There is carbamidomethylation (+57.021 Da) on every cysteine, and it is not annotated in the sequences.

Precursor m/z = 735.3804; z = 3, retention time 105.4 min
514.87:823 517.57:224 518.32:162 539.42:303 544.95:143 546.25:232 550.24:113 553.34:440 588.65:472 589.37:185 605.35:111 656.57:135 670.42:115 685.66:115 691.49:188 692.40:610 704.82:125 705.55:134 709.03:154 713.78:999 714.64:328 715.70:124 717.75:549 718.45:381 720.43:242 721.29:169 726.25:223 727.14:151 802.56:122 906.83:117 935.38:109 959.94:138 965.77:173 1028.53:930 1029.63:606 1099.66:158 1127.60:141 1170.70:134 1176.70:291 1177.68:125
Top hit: NIRFMCLVAAPEGVEELQK - 0.99
PTMs: only the fixed ones | Formula: C96H158N26O29S2 | Backbone bonds with an ion: 7 of 18 | Protein match: Uracil phosphoribosyltransferase (upp, P39149) | Protein's organism: Bacillus subtilis | Measured neutral mass: 2203.119 Da | Residues whose order the peaks leave open: N1-L7, P11-E12, G13-E15, E16-L17, Q18-K19
Fragment annotation: 1028.53: y9, 514.87: y9²⁺, 588.65: b10²⁺, 553.34: b9²⁺, 1176.70: b10, 517.57: y4, 965.77: b17²⁺, 1099.66: y10, 1170.70: y11, 1177.68: b10 iso1, 802.56: y7, 550.24: y10²⁺, 935.38: b7

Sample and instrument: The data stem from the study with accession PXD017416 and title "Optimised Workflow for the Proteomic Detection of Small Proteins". Species of origin: Bacillus subtilis subsp. subtilis str. 168. Sample conditions: strain: 168 trp+; material: cells; extract: Lys-C digest; method: LTQ Orbitrap Elite, CID. MS2 fragmentation method: CID. The fragment scans are low resolution (about ±0.5 m/z).